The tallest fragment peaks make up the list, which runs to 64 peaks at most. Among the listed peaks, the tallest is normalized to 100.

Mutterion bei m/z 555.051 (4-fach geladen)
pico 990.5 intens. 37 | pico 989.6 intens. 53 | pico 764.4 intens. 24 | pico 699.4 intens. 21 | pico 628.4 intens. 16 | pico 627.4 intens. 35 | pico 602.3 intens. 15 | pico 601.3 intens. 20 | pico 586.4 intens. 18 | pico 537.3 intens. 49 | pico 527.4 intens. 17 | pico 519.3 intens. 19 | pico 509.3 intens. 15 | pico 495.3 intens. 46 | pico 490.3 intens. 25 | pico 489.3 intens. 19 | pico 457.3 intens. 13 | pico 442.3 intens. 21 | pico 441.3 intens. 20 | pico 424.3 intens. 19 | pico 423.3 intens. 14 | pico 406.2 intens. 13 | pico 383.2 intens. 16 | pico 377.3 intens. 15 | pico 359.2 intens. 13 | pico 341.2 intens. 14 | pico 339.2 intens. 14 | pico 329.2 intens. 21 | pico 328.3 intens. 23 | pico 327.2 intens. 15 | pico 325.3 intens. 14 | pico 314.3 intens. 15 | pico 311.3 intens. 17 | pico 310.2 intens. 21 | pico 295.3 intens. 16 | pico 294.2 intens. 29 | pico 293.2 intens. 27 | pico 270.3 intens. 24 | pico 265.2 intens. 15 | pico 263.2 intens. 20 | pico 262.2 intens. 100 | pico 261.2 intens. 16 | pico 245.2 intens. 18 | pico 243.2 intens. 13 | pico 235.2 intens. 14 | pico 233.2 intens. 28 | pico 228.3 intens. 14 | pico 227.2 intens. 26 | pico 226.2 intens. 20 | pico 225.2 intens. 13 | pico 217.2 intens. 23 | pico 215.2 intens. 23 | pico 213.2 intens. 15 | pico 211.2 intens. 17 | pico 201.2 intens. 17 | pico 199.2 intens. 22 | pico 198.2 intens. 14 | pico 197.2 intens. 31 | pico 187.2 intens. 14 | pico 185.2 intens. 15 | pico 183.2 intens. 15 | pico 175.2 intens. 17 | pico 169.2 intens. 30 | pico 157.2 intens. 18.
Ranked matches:
  GVIFPPVYEILPQHHLDSR [99%]
PTMs: none
Elemental formula: C104H157N27O27
Explained intensity: 33%
Bonds covered: 8 of 18
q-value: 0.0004
Source protein: Hexamerin 110 (hex110, A7XZB1)
Protein's organism: Apis mellifera
Precursor neutral mass: 2216.175 Da
Order taken from the database: G1-I3, F4-L11, P12-Q13
Annotated peaks:
pico 990.5 intens. 37 y8 isotope | pico 989.6 intens. 53 y8 | pico 764.4 intens. 24 y6 | pico 699.4 intens. 21 n/a | pico 628.4 intens. 16 y5 isotope | pico 627.4 intens. 35 y5 | pico 602.3 intens. 15 n/a | pico 601.3 intens. 20 n/a | pico 586.4 intens. 18 n/a | pico 537.3 intens. 49 n/a | pico 527.4 intens. 17 n/a | pico 519.3 intens. 19 n/a | pico 509.3 intens. 15 n/a | pico 495.3 intens. 46 y8 2+ | pico 490.3 intens. 25 y4 | pico 489.3 intens. 19 n/a | pico 457.3 intens. 13 n/a | pico 442.3 intens. 21 n/a | pico 441.3 intens. 20 n/a | pico 424.3 intens. 19 n/a | pico 423.3 intens. 14 n/a | pico 406.2 intens. 13 n/a | pico 383.2 intens. 16 n/a | pico 377.3 intens. 15 y3 | pico 359.2 intens. 13 y3-H2O | pico 341.2 intens. 14 n/a | pico 339.2 intens. 14 n/a | pico 329.2 intens. 21 n/a | pico 328.3 intens. 23 n/a | pico 327.2 intens. 15 n/a | pico 325.3 intens. 14 n/a | pico 314.3 intens. 15 y5 2+ | pico 311.3 intens. 17 n/a | pico 310.2 intens. 21 n/a | pico 295.3 intens. 16 n/a | pico 294.2 intens. 29 n/a | pico 293.2 intens. 27 n/a | pico 270.3 intens. 24 b3 | pico 265.2 intens. 15 n/a | pico 263.2 intens. 20 n/a | pico 262.2 intens. 100 y2 | pico 261.2 intens. 16 n/a | pico 245.2 intens. 18 y2-NH3 | pico 243.2 intens. 13 n/a | pico 235.2 intens. 14 n/a | pico 233.2 intens. 28 n/a | pico 228.3 intens. 14 n/a | pico 227.2 intens. 26 n/a | pico 226.2 intens. 20 n/a | pico 225.2 intens. 13 n/a | pico 217.2 intens. 23 n/a | pico 215.2 intens. 23 n/a | pico 213.2 intens. 15 n/a | pico 211.2 intens. 17 n/a | pico 201.2 intens. 17 n/a | pico 199.2 intens. 22 n/a | pico 198.2 intens. 14 n/a | pico 197.2 intens. 31 n/a | pico 187.2 intens. 14 n/a | pico 185.2 intens. 15 n/a | pico 183.2 intens. 15 n/a | pico 175.2 intens. 17 y1 | pico 169.2 intens. 30 n/a | pico 157.2 intens. 18 b2 or y1-H2O.

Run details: organism=Apis mellifera. Conditions of this sample: material: hemocytes; extract: cell-surface tryptic shaving peptides. Protease: trypsin. Measured on Orbitrap Exploris 240 (HCD). Fragment m/z values are accurate only to about 0.5.